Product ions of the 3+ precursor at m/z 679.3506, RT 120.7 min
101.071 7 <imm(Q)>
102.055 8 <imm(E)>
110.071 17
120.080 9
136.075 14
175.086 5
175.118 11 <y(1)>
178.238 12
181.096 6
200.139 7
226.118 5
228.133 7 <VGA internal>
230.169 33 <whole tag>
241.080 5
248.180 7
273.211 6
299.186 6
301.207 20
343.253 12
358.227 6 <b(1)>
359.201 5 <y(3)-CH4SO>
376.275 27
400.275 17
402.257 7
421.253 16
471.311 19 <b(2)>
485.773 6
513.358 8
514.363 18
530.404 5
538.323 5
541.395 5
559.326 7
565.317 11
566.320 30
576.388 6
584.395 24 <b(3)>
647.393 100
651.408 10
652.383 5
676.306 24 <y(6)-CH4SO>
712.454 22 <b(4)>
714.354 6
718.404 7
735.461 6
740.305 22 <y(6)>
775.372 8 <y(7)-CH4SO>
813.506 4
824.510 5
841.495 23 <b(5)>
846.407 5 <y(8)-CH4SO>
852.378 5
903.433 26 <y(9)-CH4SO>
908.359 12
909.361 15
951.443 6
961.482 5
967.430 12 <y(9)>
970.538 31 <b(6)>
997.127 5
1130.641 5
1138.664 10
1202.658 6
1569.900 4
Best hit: [TMT6plex]-QLLQEEVGAVGMETM[Oxidation]R
Probability correct: 60%
Runners-up: [TMT6plex]-QLLQEEVGAVGM[Oxidation]ETMR (40%)
Localization is not certain.
Source protein: D-lactate dehydrogenase (cytochrome) (LDHD, A0ABI7W2B1); Species: Felis catus

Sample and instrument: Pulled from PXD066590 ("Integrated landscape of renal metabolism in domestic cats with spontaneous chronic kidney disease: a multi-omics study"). This one is from Felis catus. Conditions of this sample: material: kidney cortex. The enzyme used for digestion was trypsin. Instrument for these spectra: Orbitrap Fusion Lumos.